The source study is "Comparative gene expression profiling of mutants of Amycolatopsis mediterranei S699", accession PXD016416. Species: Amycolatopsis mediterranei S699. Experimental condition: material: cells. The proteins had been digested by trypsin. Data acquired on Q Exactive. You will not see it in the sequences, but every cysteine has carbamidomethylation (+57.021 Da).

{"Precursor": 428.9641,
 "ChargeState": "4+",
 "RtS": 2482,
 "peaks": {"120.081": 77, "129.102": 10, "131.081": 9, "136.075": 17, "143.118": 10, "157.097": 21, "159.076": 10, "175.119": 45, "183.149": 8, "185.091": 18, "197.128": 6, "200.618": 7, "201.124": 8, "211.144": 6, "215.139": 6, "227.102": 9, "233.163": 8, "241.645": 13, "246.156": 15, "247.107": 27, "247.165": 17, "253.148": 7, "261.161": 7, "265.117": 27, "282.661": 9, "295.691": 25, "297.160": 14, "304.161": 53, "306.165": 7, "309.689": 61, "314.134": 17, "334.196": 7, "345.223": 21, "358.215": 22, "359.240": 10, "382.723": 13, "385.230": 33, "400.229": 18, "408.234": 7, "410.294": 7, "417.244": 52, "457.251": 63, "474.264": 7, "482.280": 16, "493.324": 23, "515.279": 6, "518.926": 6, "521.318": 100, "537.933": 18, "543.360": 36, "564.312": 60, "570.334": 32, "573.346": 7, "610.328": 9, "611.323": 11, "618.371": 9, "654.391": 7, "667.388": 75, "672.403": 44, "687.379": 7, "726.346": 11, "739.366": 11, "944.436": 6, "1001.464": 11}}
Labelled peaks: 175.119 y1+, 246.156 y2+, 345.223 y3+, 482.280 y4+, 241.645 y4++, 611.323 y5+, 306.165 y5++, 726.346 y6+, 518.926 y13+++, 537.933 y14+++, 159.076 b2+, 297.160 y5-H2O++, 131.081 a2+, 120.081 imm F
Match: TGAIRPDEFDEHVAR [confident, 99%]
Elemental formula: C73H113N23O25
Calculated mass: 1711.8278 Da
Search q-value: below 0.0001
Species: Amycolatopsis mediterranei
Stretches of unproven order: A3-F9
Looks chimeric with: GPRPLPPLGPQR (3+), giving 400.229 y3+, 408.234 b4+, 457.251 y4+, 521.318 b5+, 570.334 y5+, 618.371 b6+, 667.388 y6+